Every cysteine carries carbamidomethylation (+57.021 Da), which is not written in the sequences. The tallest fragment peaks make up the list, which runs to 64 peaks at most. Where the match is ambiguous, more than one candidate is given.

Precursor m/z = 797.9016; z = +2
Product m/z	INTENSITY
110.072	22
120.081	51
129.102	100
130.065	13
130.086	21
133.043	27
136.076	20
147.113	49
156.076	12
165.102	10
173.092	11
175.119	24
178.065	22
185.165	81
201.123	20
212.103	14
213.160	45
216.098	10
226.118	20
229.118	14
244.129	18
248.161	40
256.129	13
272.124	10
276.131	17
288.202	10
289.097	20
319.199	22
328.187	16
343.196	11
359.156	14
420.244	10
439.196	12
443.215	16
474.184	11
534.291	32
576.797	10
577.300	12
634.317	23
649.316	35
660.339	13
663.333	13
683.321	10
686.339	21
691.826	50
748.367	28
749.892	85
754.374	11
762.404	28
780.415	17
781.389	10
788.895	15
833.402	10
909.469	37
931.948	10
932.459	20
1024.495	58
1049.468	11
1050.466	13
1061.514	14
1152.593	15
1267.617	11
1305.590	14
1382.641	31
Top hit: VLDDKDFIDNTATK - near certain
Modified residues: none; Molecular formula: C69H111N17O26; Precursor mass error: +0.0 ppm; Explained intensity: 67%; Cleavages seen: 13 of 13; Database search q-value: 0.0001; Taxon: Giardia intestinalis; Neutral mass: 1593.789 Da
Assigned peaks: imm. F at 120.081, y1-18 at 129.102, y1-17 at 130.086, y1 at 147.113, int. TA at 173.092, a2 at 185.165, int. LD-28 at 201.123, b2 at 213.160, int. NT at 216.098, int. LD at 229.118, int. DK at 244.129, y2 at 248.161, y3 at 319.199, b3 at 328.187, int. DDK at 359.156, y4 at 420.244, b4 at 443.215, int. DDKD at 474.184, y5 at 534.291, y10^2+ at 576.797, y10^2+ 13C at 577.300, y11^2+ at 634.317, y6 at 649.316, y12-17^2+ at 683.321, b6 at 686.339, y12^2+ at 691.826, y13^2+ at 748.367, y7 at 762.404, parent-18^2+ at 788.895, b7 at 833.402, y8 at 909.469, y9 at 1024.495, b9 at 1061.514, y10 at 1152.593, y11 at 1267.617, y12 at 1382.641

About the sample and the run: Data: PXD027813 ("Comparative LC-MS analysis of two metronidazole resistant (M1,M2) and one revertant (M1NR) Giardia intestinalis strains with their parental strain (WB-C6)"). Species sampled: Giardia lamblia ATCC 50803. Experimental condition: material: trophozoite cells; medium: TYI-S-33; strain: WB-C6; genotype: parental, metronidazole sensitive. Proteolysis: trypsin. The mass spectrometer used was Q Exactive Plus, with HCD as the fragmentation method.